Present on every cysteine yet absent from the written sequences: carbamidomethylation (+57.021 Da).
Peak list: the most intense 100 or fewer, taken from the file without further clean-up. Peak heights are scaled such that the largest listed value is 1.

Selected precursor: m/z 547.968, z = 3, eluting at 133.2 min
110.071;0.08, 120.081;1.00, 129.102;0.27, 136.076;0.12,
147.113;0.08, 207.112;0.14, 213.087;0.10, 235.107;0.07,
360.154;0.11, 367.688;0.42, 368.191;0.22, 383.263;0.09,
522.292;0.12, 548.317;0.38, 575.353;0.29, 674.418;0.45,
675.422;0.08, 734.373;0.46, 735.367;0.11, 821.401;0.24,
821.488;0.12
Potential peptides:
- KYLLGVFSPDFVEK (probable)
Molecular formula: C80H120N16O21
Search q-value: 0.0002
Observed mass: 1640.882 Da
Annotated peaks: 120.08 = F immonium | 129.10 = y1-H2O+ | 136.08 = Y immonium | 147.11 = y1+ | 207.11 = internal FS-CO | 213.09 = internal PD | 235.11 = internal FS | 360.15 = internal PDF | 367.69 = y6++ | 368.19 = y6++ isotope | 383.26 = internal LLGV | 522.29 = y4+ | 575.35 = b5+ | 674.42 = b6+ | 675.42 = b6+ isotope | 734.37 = y6+ | 821.40 = y7+ | 821.49 = b7+

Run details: This sample is of Nautilia sp. PV-1 origin. Proteolytic enzyme: trypsin. The instrument used was Q Exactive HF.